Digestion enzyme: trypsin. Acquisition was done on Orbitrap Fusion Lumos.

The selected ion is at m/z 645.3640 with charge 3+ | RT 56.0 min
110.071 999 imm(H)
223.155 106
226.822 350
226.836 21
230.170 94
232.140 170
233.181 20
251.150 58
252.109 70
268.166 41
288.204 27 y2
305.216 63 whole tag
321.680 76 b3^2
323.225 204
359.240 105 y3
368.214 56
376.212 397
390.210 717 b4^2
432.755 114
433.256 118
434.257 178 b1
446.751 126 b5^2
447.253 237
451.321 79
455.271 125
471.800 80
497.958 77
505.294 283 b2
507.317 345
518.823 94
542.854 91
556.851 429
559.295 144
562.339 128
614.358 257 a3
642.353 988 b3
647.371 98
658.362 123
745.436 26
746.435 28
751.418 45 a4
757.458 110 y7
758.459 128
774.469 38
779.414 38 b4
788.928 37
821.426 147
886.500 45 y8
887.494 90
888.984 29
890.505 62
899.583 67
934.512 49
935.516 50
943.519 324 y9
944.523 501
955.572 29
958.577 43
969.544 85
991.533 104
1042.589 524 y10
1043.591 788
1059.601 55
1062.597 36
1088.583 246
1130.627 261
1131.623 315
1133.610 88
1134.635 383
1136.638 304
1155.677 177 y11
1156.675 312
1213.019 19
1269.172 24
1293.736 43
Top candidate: [+304.2071]-EAHHIVGEAVVEAIR
Conf.: 99%
PTMs: a TMTpro tag on the N-terminus
Molecular formula: C79[13C]7H141N23[15N]2O25
Theoretical neutral mass: 1933.0706 Da
Precursor error: -0.2 ppm
Cleavages seen: 10 of 14
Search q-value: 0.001
Measured neutral mass: 1933.070 Da
Residues the ladder does not order: A9-E12, I14-R15